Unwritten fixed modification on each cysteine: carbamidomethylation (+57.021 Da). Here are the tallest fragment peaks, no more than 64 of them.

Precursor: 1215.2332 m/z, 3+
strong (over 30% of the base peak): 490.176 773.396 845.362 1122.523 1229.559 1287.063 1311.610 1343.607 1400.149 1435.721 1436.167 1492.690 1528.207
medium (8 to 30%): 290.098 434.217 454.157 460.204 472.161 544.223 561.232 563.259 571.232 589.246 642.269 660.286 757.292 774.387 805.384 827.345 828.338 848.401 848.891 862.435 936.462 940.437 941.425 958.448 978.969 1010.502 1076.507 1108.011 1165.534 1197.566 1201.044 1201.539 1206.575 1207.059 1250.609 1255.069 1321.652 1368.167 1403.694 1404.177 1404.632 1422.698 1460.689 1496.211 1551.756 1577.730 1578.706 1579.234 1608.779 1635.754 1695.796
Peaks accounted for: internal SSD (290.098), y3 (434.217), b5-H2O (472.161), b5 (490.176), y4 (563.259), b6-H2O (571.232), b6 (589.246), b7-H2O (642.269), b7 (660.286), b8-NH3 (757.292), y6 (773.396), b9-H2O (827.345), b9-NH3 (828.338), b9 (845.362), y15++ (848.401), y7 (936.462), b10-H2O (940.437), b10-NH3 (941.425), b10 (958.448), y19++ (1108.011), y9 (1122.523), y20++ (1165.534), y21++ (1201.044), y21++ isotope (1201.539), y22++ (1229.559), y10 (1250.609), y23-CH4SO++ (1255.069), y23++ (1287.063), y24-CH4SO++ (1311.610), y11 (1321.652), y24++ (1343.607), y25++ (1400.149), y12 (1422.698), y27-CH4SO++ (1460.689), y27++ (1492.690), y28-CH4SO++ (1496.211), y28++ (1528.207), y13 (1551.756), y29++ (1577.730), y14 (1608.779), y15 (1695.796)
Putative IDs:
  AESSDVANAILDGADCVM(ox)LSGETAKGEYPLECVR	0.90
Chemical formula: C150H243N41O58S3
Calculated mass: 3642.6488 Da
Precursor error: +8.0 ppm
Explained intensity: 75%
Cleavages seen: 21 of 33

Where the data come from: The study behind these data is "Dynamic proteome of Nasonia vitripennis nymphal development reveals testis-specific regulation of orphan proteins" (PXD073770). Organism(s): Nasonia vitripennis. Enzyme used for proteolysis: trypsin. Mass spectrometer: Q Exactive HF.